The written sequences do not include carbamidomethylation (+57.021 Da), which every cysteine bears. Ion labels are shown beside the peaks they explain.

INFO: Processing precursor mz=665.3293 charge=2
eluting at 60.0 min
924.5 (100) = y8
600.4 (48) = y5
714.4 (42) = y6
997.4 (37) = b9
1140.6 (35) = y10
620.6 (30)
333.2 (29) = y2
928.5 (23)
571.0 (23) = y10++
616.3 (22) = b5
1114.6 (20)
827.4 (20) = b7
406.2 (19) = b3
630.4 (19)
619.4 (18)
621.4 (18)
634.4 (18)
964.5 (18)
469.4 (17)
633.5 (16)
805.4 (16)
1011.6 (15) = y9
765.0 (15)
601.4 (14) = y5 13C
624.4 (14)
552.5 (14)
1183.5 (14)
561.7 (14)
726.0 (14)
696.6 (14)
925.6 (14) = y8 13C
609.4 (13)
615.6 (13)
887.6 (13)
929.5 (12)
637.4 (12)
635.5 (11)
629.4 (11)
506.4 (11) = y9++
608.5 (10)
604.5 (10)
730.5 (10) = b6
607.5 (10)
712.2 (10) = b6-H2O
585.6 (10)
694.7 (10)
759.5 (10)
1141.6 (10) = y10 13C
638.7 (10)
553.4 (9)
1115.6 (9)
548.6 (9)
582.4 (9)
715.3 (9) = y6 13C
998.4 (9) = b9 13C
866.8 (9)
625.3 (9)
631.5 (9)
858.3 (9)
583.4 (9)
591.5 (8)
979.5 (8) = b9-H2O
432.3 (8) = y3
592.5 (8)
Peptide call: (ac)-M(ox)ESPINPAVWK (firm, 99%)
Theoretical neutral mass: 1328.6435 Da
Precursor error: +0.4 ppm
Matched intensity: 47%
Cleavages seen: 8 of 10
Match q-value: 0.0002
Source protein: Uncharacterized protein (TCDM_04545, V5B0R0)
Organism: Trypanosoma cruzi
Precursor neutral mass: 1328.644 Da
Order taken from the database: P4-I5, W10-K11

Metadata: Organism of origin: Trypanosoma cruzi Dm28c. Sample conditions: strain: Dm28c; genotype: wild type. Protein cleavage by trypsin. Note that the instrument was LTQ Orbitrap XL ETD. Fragment tolerance: 0.5 m/z.